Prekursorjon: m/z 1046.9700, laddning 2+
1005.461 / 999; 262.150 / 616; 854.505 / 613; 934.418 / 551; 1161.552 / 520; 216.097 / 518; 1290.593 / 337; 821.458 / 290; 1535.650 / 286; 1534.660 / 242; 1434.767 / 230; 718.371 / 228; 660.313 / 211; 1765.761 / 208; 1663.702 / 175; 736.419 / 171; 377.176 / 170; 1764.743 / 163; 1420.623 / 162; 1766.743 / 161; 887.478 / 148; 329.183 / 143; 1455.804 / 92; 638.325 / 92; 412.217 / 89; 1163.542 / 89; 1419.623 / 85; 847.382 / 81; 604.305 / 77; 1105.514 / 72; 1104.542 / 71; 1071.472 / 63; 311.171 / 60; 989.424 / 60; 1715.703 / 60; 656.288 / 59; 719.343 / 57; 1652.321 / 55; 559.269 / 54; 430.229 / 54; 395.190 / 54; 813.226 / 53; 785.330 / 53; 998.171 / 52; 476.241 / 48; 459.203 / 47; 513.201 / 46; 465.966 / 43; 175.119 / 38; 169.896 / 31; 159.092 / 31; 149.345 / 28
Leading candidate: TNLTEDEEGVASENQVDSR (confident)
Error: +3.0 ppm
Explained intensity: 64%
Backbone bonds with an ion: 16 of 18
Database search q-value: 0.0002
Measured neutral mass: 2091.925 Da
Assignments:
175.119  y1
216.097  b2
262.150  y2
311.171  b3-H2O
329.183  b3
377.176  y3
412.217  b4-H2O
430.229  b4
476.241  y4
559.269  b5
604.305  y5
656.288  b6-H2O
785.330  b7-H2O
847.382  y7
934.418  y8
989.424  b9
1005.461  y9
1104.542  y10
1161.552  y11
1290.593  y12
1419.623  y13
1534.660  y14
1535.650  y14 M+1
1663.702  y15
1764.743  y16
1765.761  y16 M+1

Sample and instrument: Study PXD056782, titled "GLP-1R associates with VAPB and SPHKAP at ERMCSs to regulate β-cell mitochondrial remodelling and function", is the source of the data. The biological source of the sample is Rattus norvegicus. The sample: material: beta cell line (insulinoma cells); extract: anti-FLAG co-immunoprecipitate, on-bead tryptic digest. The proteins were cleaved with trypsin. Spectra were recorded on Q Exactive using HCD fragmentation.